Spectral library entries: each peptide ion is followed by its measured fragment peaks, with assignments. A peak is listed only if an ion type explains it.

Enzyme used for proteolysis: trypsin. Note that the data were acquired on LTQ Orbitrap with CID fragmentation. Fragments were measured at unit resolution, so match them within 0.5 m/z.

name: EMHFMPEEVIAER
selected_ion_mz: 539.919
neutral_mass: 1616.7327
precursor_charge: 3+
(294.3,9%) [y5 2+]
(304.3,14%) [y2]
(375.2,79%) [y3]
(376.3,15%) [y3 isotope]
(451.8,17%) [b7 2+]
(472.0,26%) [y8 2+]
(488.3,85%) [y4]
(489.3,25%) [y4 isotope]
(507.1,7%) [b8-H2O 2+]
(516.4,39%) [b8 2+]
(528.1,18%) [b4-NH3 or y9-H2O 2+]
(566.0,100%) [b9 2+]
(587.3,20%) [y5]
(588.4,9%) [y5 isotope]
(622.2,20%) [b10 2+]
(657.7,8%) [b11 2+]
(676.2,14%) [b5]
(716.4,12%) [y6]
(717.5,6%) [y6 isotope]
(1013.3,5%) [b8-H2O]
(1031.4,12%) [b8]
(1032.4,8%) [b8 isotope]
(1130.4,6%) [b9]
(1131.4,5%) [b9 isotope]
//
Conf.: 99%

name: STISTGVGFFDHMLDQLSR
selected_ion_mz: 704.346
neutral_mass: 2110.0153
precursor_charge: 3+
(503.3,5%) [y4]
(618.3,4%) [y5]
(641.8,15%) [y17 3+]
(733.5,37%) [y12 2+]
(782.8,10%) [y13 2+]
(811.3,27%) [y14 2+]
(850.4,2%) [b9]
(861.9,23%) [y15 2+]
(862.6,13%) [y7]
(905.7,100%) [y16 2+]
(962.2,63%) [y17 2+]
//
Conf.: 99%